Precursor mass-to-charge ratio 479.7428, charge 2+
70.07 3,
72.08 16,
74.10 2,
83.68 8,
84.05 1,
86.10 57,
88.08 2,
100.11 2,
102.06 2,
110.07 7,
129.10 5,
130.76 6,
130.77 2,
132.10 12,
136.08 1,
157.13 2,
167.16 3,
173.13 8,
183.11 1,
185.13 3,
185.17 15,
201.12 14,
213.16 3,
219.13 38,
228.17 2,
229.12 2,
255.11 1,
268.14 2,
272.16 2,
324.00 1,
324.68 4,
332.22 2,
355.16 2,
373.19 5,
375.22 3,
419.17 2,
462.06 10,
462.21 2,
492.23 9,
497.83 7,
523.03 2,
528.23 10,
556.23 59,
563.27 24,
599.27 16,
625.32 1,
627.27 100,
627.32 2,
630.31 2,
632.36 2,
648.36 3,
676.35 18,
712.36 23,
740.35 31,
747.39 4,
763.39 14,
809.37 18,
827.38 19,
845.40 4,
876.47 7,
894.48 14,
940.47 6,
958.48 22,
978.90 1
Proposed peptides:
* DRM[+15.9949]HALSL - 99%
Formula: C39H67N13O13S
Share of listed intensity explained: 75%
Cleavages seen: 5 of 7
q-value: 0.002
From protein: Nuclear pore complex protein Nup155 (NUP155, O75694)
Measured neutral mass: 957.471 Da
Labelled peaks: immonium L/I at 86.10 | immonium H at 110.07 | y_1+ at 132.10 | internal AL-CO at 157.13 | internal AL at 185.13 | y_2-H2O+ at 201.12 | y_2+ at 219.13 | b_2-NH3+ at 255.11 | internal ALS at 272.16 | y_3+ at 332.22 | b_3+ at 419.17 | b_4-CH4SO+ at 492.23 | a_4+ at 528.23 | b_4+ at 556.23 | b_5-CH4SO+ at 563.27 | a_5+ at 599.27 | b_5+ at 627.27 | b_6-CH4SO+ at 676.35 | a_6+ at 712.36 | b_6+ at 740.35 | b_7-CH4SO+ at 763.39 | b_7-H2O+ at 809.37 | b_7+ at 827.38 | p+ at 958.48

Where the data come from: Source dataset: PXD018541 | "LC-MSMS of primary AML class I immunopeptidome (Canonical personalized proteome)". The sample is from Homo sapiens. The samples were not digested with a protease. Which instrument? Q Exactive HF.